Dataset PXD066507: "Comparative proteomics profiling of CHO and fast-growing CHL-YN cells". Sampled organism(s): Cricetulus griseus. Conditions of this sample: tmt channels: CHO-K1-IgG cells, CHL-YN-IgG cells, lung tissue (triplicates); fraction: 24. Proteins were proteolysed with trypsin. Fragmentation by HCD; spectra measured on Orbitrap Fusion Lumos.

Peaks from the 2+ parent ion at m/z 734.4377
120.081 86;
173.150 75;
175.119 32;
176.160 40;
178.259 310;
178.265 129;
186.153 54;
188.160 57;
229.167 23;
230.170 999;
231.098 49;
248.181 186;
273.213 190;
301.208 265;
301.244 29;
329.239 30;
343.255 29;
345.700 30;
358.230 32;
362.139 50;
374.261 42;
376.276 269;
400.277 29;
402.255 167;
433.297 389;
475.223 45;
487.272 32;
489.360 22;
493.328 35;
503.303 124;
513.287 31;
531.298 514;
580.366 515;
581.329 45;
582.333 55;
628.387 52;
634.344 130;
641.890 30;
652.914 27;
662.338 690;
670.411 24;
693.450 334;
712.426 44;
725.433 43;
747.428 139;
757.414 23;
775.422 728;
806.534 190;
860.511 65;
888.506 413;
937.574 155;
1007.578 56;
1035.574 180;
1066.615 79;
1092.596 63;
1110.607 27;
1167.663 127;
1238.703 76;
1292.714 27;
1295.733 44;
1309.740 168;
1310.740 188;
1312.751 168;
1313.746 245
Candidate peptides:
1. [+229.1629]-ATEMLLFGK[+229.1629]: high, 99%
Modifications: a TMT 6/10/11-plex tag on the N-terminus and a TMT 6/10/11-plex tag on K9 | Molecular formula: C62[13C]8H116N12[15N]2O17S | Calculated monoisotopic mass: 1466.8573 Da | Intensity explained: 75% | Cleavages seen: 8 of 8 | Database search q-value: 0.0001 | Measured neutral mass: 1466.861 Da
Peak annotations:
- 120.081: imm(F)
- 230.170: cleaved tag
- 231.098: internal-TE
- 273.213: a1
- 301.208: b1
- 362.139: internal-TEM
- 374.261: a2
- 376.276: y1
- 402.255: b2
- 433.297: y2
- 475.223: internal-TEML
- 503.303: a3
- 513.287: b3-H2O
- 531.298: b3
- 580.366: y3
- 634.344: a4
- 662.338: b4
- 693.450: y4
- 725.433: parent-H2O++
- 747.428: a5
- 757.414: b5-H2O
- 775.422: b5
- 806.534: y5
- 860.511: a6
- 888.506: b6
- 937.574: y6
- 1007.578: a7
- 1035.574: b7
- 1066.615: y7
- 1092.596: b8
- 1167.663: y8